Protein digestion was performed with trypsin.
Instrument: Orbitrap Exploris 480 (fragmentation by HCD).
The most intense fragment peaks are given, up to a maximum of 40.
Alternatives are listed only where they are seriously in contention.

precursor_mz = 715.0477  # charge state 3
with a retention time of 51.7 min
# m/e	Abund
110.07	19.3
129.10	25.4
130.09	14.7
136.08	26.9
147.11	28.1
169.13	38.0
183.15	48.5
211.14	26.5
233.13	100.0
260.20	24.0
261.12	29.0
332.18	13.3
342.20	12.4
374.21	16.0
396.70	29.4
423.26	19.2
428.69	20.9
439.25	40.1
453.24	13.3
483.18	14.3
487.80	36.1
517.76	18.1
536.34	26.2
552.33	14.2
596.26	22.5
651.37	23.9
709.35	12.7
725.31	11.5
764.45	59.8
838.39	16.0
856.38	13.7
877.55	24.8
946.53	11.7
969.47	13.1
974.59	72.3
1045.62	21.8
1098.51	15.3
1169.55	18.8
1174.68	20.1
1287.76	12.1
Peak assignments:
y1 +K 147.11
y2 +L 260.20
y3 +Y 423.26
y4 +L 536.34
y5 +D 651.37
y6 +I 764.45
y7 +I 877.55
y8 +P 974.59
y8^2 487.80
y9 +A 1045.62
y10 +E 1174.68
y11 +L 1287.76
b2 +M[Oxidation]L 261.12
b3 +L 374.21
b7 856.38
b7^2 428.69
b8 +L 969.47
b9 +E 1098.51
b10 +A 1169.55
y1-H2O 129.10
y1-NH3 130.09
a2 233.13
internal PI-CO 183.15
internal PI 211.14
internal LLD 342.20
internal PIID 439.25
internal DTHE 483.18
internal PIIDL 552.33
imm H 110.07
imm Y 136.08
ID: M[Oxidation]LLDTHELEAPIIDLYLK, 0.99
Mods: oxidation on M1
Chemical formula: C98H159N21O30S
Calculated monoisotopic mass: 2142.1282 Da
Precursor mass error: -3.3 ppm
Backbone bonds with an ion: 13 of 17
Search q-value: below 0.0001
Residues the ladder does not order: M1-L2, D4-E7